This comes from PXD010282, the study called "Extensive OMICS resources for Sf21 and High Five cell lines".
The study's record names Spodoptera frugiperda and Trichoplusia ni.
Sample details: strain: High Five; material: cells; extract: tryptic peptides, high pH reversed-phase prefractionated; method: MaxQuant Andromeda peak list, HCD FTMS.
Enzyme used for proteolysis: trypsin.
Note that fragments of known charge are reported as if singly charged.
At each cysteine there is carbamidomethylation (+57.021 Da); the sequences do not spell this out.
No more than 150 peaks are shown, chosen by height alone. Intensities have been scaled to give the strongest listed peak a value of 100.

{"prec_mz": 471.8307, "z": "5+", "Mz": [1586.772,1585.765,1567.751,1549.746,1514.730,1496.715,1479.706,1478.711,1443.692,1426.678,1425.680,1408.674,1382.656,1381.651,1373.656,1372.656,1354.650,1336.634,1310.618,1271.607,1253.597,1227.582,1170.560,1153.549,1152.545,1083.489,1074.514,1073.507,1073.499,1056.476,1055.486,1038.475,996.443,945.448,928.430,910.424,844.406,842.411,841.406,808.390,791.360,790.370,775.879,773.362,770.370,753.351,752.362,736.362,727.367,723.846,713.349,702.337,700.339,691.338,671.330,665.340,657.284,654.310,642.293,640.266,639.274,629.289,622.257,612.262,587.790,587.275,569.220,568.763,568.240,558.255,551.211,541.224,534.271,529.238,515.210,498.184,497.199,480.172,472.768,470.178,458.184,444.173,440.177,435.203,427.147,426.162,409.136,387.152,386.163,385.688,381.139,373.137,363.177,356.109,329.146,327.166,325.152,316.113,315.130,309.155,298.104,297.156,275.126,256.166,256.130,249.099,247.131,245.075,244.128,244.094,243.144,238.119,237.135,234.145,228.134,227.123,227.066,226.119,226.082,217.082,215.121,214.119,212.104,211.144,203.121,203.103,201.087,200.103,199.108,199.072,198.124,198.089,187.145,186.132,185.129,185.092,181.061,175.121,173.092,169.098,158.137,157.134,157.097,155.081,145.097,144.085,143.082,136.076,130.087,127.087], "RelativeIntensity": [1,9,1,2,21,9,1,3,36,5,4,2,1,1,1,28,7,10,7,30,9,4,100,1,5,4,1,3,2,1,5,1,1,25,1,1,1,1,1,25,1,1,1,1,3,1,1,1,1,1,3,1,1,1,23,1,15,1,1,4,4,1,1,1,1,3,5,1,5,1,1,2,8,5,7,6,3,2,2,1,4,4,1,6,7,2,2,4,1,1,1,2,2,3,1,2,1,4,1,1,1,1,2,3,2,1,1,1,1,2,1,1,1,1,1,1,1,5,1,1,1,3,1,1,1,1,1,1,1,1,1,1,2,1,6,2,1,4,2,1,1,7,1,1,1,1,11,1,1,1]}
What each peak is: AA internal 143.08, AA internal iso1 144.09, AT-CO internal 145.10, AT-H2O internal 155.08, AL-CO internal 157.13, AL-CO internal iso1 158.14, AT internal 173.09, y1 175.12, TT-H2O internal 185.09, AL internal 185.13, AL internal iso1 186.13, PQ-CO internal 198.12, TP internal 199.11, EA internal 201.09, TT internal 203.10, AAA internal 214.12, AAA internal iso1 215.12, DE-CO internal 217.08, b2-H2O 226.08, PQ internal 226.12, b2-NH3 227.07, PQ internal iso1 227.12, HV internal 237.14, b2 244.09, AAT internal 244.13, DE internal 245.08, HH-CO internal 247.13, AAL internal 256.17, HH internal 275.13, DEA-H2O internal 298.10, DEA internal 316.11, y5-H2O²⁺ 327.17, b3-NH3 356.11, PQH internal 363.18, b3 373.14, DEAA internal 387.15, b4-H2O 426.16, b4-NH3 427.15, y3 435.20, b4 444.17, b5-H2O 497.20, b5-NH3 498.18, b5 515.21, y4 534.27, b6-H2O 568.24, b6-NH3 569.22, a7 629.29, b7-H2O 639.27, y5-NH3 654.31, b7 657.28, y5 671.33, y12-H2O²⁺ 713.35, PQHHHV internal 736.36, b8-H2O 752.36, b8 770.37, y6-NH3 791.36, y6 808.39, b9 841.41, b9 iso1 842.41, y7-NH3 928.43, y7 945.45, y8-NH3 1056.48, y8 1073.51, y8 iso1 1074.51, y9-H2O 1152.55, y9-H2O iso1 1153.55, y9 1170.56, y10-H2O 1253.60, y10 1271.61, y11-H2O 1354.65, y11 1372.66, y11 iso1 1373.66, y12-H2O 1425.68, y12-NH3 1426.68, y12 1443.69, y13-H2O 1496.72, y13 1514.73, y14-H2O 1567.75, y14 1585.77, y14 iso1 1586.77
Suggested sequence: QDEAAAALAAATTPQHHHVMER
Reliability: 0.99
Other possibilities: none close
PTMs: none | Precursor error: -0.6 ppm | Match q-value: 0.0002 | Source protein: Moesin/ezrin/radixin homolog 1 (LOC113501302, A0A7E5WBV4) | Residues: 467-488